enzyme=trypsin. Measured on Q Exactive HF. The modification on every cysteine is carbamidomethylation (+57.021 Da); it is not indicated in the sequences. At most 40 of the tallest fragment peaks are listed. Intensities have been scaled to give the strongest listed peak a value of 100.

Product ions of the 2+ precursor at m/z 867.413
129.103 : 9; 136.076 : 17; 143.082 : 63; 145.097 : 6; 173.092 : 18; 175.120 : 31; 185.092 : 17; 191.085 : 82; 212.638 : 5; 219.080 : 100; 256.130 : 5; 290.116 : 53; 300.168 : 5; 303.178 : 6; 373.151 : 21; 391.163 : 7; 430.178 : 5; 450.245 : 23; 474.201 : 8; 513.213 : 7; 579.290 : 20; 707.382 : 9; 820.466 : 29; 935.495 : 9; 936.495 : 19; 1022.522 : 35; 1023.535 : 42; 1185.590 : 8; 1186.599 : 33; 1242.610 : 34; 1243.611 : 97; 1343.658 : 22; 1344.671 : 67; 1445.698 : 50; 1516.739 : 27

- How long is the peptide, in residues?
  Residues: 15.

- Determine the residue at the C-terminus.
  The residue is arginine (R).

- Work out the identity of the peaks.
  136.076 -> immonium Y, 145.097 -> internal-AT-28, 173.092 -> internal-AT, 175.120 -> y1, 191.085 -> a2, 219.080 -> b2, 290.116 -> b3, 303.178 -> y2, 373.151 -> b4-18, 391.163 -> b4, 450.245 -> y3, 474.201 -> b5-18, 579.290 -> y4, 707.382 -> y5, 820.466 -> y6, 935.495 -> y7, 1022.522 -> y8, 1185.590 -> y9, 1242.610 -> y10, 1343.658 -> y11

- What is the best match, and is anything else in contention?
  SMATTGYSDLKEFQR
Conf.: almost certain
Runners-up: none

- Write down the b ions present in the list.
  b2, b3 and b4.

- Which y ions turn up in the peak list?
  y1, y2, y3, y4, y5, y6, y7, y8, y9, y10 and y11.